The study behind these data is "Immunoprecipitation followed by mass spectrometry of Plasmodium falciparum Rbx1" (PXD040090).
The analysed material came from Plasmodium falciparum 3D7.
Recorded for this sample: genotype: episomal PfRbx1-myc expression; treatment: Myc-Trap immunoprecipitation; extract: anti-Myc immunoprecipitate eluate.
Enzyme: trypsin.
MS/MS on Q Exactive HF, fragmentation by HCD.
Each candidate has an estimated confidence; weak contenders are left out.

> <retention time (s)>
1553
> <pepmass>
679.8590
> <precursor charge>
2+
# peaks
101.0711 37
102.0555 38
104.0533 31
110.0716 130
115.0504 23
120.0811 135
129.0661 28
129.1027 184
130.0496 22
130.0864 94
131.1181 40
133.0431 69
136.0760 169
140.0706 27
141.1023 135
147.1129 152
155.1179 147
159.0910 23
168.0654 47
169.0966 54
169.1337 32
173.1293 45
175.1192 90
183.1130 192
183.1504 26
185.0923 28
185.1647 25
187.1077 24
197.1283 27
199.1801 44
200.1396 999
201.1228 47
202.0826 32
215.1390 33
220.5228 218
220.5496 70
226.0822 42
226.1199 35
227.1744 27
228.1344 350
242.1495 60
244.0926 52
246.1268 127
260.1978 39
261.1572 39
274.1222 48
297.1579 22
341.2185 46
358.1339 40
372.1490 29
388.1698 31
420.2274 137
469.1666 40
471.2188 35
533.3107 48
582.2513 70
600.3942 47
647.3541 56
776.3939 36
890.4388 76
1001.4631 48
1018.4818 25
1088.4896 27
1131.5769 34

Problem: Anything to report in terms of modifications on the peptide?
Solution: Yes, report carbamidomethylation on C9.

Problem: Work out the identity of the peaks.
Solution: 147.1129 (y1), 260.1978 (y2), 420.2274 (y3), 533.3107 (y4), 647.3541 (y5), 776.3939 (y6), 890.4388 (y7), 1131.5769 (y9), 228.1344 (b2), 341.2185 (b3), 129.1027 (y1-H2O), 130.0864 (y1-NH3), 1001.4631 (y8-NH3), 200.1396 (a2), 199.1801 (internal II-CO), 226.0822 (internal NE-H2O), 227.1744 (internal II), 242.1495 (internal IQ), 244.0926 (internal NE), 246.1268 (internal LC[+57.0215]-CO), 274.1222 (internal LC[+57.0215]), 358.1339 (internal NEN), 372.1490 (internal QNE), 471.2188 (internal NENL), 101.0711 (imm(Q)), 102.0555 (imm(E)), 133.0431 (imm(C(cam)))

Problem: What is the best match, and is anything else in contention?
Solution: NIIQNENLC[+57.0215]IK, probability 99%

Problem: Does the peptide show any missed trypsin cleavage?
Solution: Count: 0.

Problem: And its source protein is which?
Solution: Plasmepsin V (PMV, Q8I6Z5), residues 426 to 436.

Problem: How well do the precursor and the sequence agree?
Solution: Theoretical m/z 679.8585; mass error +0.8 ppm.